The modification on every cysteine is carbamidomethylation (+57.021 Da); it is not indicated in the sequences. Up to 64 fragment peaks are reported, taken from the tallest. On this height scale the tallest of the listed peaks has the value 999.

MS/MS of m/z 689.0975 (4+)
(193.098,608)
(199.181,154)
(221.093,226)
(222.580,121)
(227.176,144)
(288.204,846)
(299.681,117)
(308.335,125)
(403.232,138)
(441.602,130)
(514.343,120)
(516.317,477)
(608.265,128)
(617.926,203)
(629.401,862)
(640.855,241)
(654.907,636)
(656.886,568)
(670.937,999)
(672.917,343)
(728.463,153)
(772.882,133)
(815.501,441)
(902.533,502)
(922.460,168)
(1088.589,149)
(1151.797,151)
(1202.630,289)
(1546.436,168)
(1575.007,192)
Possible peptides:
1. GYAGDMTSAVALDTVVNDASSVLIDIR | probable, 90%
Chemical formula: C117H193N31O43S
Monoisotopic mass: 2752.3589 Da
Precursor mass error: +0.7 ppm
Intensity explained: 52%
Backbone bonds with an ion: 10 of 26
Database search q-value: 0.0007
Protein: Rhodanese domain-containing protein (CHLRE_12g497300v5, A8JGM1)
Residues whose order the peaks leave open: G1-Y2, A3-V16, D18-A19, I26-R27
Assignments:
y5: 629.401
y2: 288.204
a2: 193.098
y8: 902.533
y4: 516.317
y7: 815.501
y11: 1202.630
b2: 221.093
internal-LI-CO: 199.181
y6: 728.463
y10: 1088.589
internal-LI: 227.176
y3: 403.232

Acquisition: The material is from Chlamydomonas reinhardtii. Cleavage enzyme: trypsin. MS instrument: Orbitrap Exploris 480.